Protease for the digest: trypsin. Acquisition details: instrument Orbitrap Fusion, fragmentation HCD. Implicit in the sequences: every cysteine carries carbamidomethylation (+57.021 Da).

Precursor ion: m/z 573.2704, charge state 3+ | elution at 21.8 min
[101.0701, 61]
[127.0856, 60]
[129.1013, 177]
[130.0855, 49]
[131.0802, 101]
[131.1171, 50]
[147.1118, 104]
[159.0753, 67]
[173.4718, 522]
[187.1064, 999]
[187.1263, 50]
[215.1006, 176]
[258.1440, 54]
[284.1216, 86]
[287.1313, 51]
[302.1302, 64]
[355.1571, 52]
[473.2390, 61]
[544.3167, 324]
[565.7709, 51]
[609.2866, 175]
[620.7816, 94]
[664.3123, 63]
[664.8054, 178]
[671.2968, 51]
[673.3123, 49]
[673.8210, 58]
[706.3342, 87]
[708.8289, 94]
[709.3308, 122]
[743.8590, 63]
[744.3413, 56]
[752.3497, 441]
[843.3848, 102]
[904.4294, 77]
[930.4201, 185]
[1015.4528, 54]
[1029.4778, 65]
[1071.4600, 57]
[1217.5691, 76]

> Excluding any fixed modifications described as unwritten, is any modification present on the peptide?
No, none to report.

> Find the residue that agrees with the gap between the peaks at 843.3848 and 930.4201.
Spacing 87.0353 -> serine (S), residue mass 87.0320.

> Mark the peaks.
101.0701,imm. Q
129.1013,y1-H2O
130.0855,y1-NH3
131.0802,SA-CO internal
147.1118,y1
159.0753,SA internal
187.1064,a2
215.1006,b2
258.1440,y2-H2O
284.1216,b3-H2O
287.1313,SAQ internal
302.1302,b3
355.1571,b4-H2O
473.2390,y4-H2O
565.7709,y10++
609.2866,y11++
664.3123,y12-H2O++
664.8054,y12-NH3++
671.2968,b7-H2O
673.3123,y12++
706.3342,y6
708.8289,y13++
709.3308,y13++ M+1
752.3497,y14++
843.3848,y7
930.4201,y8
1029.4778,y9
1217.5691,y11

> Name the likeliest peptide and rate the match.
- DVSAQSTVSHSQSQEK | high

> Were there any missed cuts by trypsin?
The peptide contains none.

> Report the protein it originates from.
Desmoglein-2-like protein (ROHU_037268, A0A498LW50), residues 777 to 792; number of other genes with the same peptide: 3.

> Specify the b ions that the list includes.
b2 and b3.